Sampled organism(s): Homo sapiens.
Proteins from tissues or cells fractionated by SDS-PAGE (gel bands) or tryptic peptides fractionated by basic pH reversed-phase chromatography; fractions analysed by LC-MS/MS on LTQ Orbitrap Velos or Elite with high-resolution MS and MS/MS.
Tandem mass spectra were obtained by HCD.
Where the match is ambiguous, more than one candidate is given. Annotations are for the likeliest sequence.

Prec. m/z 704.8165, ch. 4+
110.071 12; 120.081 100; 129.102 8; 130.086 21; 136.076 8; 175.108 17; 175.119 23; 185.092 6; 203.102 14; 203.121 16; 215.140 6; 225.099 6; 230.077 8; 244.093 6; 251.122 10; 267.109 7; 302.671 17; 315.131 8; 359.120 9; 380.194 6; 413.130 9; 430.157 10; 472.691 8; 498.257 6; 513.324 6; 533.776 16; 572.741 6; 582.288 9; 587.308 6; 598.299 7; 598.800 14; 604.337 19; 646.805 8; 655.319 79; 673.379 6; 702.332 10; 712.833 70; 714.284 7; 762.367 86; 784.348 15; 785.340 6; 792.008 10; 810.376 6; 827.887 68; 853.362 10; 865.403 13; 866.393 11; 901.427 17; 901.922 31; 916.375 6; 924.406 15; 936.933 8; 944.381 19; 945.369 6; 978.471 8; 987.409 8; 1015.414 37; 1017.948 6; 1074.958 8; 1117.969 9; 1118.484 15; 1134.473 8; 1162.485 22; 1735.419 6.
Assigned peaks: {"y1": 175.119, "y4": 604.337, "y4++": 302.671, "y7++": 498.257, "y8++": 533.776, "y9++": 598.299, "y10++": 655.319, "y11++": 712.833, "y12++": 762.367, "y13++": 827.887, "y14++": 901.427, "y15++": 936.933, "b2": 203.102, "b5": 582.288, "b7": 784.348, "b8": 944.381, "b8++": 472.691, "b9": 1015.414, "b10": 1162.485, "y4-NH3": 587.308, "y5-NH3": 702.332, "y6-NH3": 865.403, "y10-NH3++": 646.805, "b2-H2O": 185.092, "b10-H2O++": 572.741, "a2": 175.108, "internal TL": 215.140, "internal HS": 225.099, "internal DN": 230.077, "internal NE": 244.093, "internal EH": 267.109, "internal NEA": 315.131, "internal DNE": 359.120, "internal LEH": 380.194, "internal DNEA": 430.157, "imm(H)": 110.071, "imm(F)": 120.081, "imm(Y)": 136.076, "y14++ iso1": 901.922}
Likeliest peptide: TTLEHSDC[Carbamidomethyl]AFMVDNEAIYDIC[Carbamidomethyl]RR
Est. probability: 99%
PTMs: carbamidomethylation on C8 and carbamidomethylation on C21
Theoretical neutral mass: 2815.2364 Da
Precursor error: +0.2 ppm
Observed mass: 2815.237 Da
Order not shown by the fragments: L3-H5, S6-D7, I17-D19, I20-R22